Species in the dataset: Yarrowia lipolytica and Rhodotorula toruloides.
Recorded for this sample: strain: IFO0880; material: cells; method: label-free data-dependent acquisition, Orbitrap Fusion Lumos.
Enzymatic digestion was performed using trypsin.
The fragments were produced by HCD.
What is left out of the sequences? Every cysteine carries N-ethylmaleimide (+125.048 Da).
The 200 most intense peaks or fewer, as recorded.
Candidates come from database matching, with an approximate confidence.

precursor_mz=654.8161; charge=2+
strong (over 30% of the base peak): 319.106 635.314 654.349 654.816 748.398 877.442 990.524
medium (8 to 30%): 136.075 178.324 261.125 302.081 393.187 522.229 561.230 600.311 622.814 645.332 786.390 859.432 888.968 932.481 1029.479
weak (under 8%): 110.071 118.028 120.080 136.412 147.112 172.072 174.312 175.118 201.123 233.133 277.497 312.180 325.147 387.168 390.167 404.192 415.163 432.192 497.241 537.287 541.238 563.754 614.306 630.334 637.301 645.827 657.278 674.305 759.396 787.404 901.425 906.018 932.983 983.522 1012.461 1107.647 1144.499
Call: GNM(+15.99)LELLEW(+31.99)R
Certainty: high
Other contenders: nothing close
PTMs: oxidation on M3 and dioxidation on W9
Share of listed intensity explained: 54%
Backbone bonds with an ion: 8 of 9
Precursor neutral mass: 1307.618 Da
Annotation: 175.12 = y1, 393.19 = y2, 522.23 = y3, 635.31 = y4, 748.40 = y5, 877.44 = y6, 990.52 = y7, 172.07 = b2, 319.11 = b3, 432.19 = b4, 561.23 = b5, 787.40 = b7, 859.43 = y6-H2O, 302.08 = b3-NH3, 415.16 = b4-NH3, 622.81 = prec-CH4SO^2, 654.82 = prec^2, 233.13 = internal-M(+15.99)L-CO, 261.13 = internal-M(+15.99)L, 390.17 = internal-M(+15.99)LE